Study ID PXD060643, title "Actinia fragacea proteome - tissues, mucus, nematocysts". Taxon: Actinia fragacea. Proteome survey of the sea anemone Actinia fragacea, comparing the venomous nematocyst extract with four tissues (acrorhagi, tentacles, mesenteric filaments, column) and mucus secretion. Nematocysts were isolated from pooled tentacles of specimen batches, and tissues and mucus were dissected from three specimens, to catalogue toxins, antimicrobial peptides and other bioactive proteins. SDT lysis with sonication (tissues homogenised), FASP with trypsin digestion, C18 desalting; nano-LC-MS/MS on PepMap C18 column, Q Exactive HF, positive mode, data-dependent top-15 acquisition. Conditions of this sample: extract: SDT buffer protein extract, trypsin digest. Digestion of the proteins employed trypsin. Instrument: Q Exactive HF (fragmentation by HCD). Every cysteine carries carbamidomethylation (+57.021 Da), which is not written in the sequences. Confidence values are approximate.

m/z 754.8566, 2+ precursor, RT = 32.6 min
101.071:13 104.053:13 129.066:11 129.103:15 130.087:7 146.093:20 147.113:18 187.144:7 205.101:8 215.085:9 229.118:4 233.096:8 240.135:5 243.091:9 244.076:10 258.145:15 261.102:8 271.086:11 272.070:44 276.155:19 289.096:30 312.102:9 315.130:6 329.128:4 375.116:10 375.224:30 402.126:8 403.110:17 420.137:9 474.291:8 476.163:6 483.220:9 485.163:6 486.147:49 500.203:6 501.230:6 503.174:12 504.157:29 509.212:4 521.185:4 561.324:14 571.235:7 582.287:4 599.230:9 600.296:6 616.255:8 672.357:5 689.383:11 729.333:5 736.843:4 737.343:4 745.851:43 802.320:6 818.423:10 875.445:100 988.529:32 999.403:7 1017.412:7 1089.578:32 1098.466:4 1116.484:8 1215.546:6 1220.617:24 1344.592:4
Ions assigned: y1 +K at 147.113 | y2 +E at 276.155 | y3 +V at 375.224 | y4 +V at 474.291 | y5 +S at 561.324 | y6 +Q at 689.383 | y7 +E at 818.423 | y8 +G at 875.445 | y9 +I at 988.529 | y10 +T at 1089.578 | y11 +M at 1220.617 | b2 +QC at 289.096 | b3 +M at 420.137 | b4 +T at 521.185 | y1-H2O at 129.103 | y1-NH3 at 130.087 | y2-H2O at 258.145 | y6-NH3 at 672.357 | b2-H2O at 271.086 | b2-NH3 at 272.070 | b3-H2O at 402.126 | b3-NH3 at 403.110 | b4-H2O at 503.174 | b4-NH3 at 504.157 | b5-H2O at 616.255 | b7-H2O at 802.320 | b9-H2O at 1017.412 | b10-H2O at 1116.484 | b11-H2O at 1215.546 | b12-H2O at 1344.592 | a1 at 101.071 | a2 at 261.102 | p-H2O^2 at 745.851 | internal MT-CO at 205.101 | internal MT-H2O at 215.085 | internal VE at 229.118 | internal MT at 233.096 | internal GEQ at 315.130 | imm(M) at 104.053
Best candidate: QCMTIGEQSVVEK (secure, 99%)
Modified residues: only the fixed ones | Theoretical neutral mass: 1507.7011 Da | Precursor error: -1.6 ppm | Backbone bonds with an ion: 11 of 12 | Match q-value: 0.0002 | Measured neutral mass: 1507.699 Da